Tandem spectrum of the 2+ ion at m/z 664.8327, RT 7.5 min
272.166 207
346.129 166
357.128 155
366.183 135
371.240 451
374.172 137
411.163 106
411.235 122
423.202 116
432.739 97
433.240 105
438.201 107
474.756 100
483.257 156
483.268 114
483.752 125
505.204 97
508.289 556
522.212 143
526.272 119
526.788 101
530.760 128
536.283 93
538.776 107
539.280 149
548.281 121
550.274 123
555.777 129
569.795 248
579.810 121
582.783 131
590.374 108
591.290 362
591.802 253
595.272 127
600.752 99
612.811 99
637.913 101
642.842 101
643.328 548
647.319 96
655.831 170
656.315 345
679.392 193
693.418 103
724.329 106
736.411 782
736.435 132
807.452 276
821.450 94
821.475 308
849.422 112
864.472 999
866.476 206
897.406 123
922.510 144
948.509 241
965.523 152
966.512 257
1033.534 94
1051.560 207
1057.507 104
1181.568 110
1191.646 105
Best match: FSETGNGKHVPR
Assignment confidence: confident, 99%
Modified residues: none
Formula: C57H89N19O18
Monoisotopic mass: 1327.6633 Da
Precursor error: -9.4 ppm
Backbone bonds with an ion: 8 of 11
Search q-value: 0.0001
Measured neutral mass: 1327.651 Da
Cleavage: one end was not made by the enzyme
Residues the ladder does not order: S2-E3, G7-K8, P11-R12
Ion assignments:
y2 272.166
y3 371.240
y8²⁺ 432.739
y8²⁺ M+1 433.240
y9-NH3²⁺ 474.756
y9²⁺ 483.268
y4 508.289
b5 522.212
y10-H2O²⁺ 538.776
y10-NH3²⁺ 539.280
y11-NH3²⁺ 582.783
y11²⁺ 591.290
prec-H2O²⁺ 655.831
prec-NH3²⁺ 656.315
y6 693.418
y7 807.452
y8 864.472
y9-NH3 948.509
y9 965.523
b10 1057.507

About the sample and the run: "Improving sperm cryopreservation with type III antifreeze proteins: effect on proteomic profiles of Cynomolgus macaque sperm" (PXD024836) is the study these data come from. Sample conditions: organism: Macaca fascicularis; material: sperm. Proteins were cut into peptides with trypsin. Acquired on timsTOF Pro.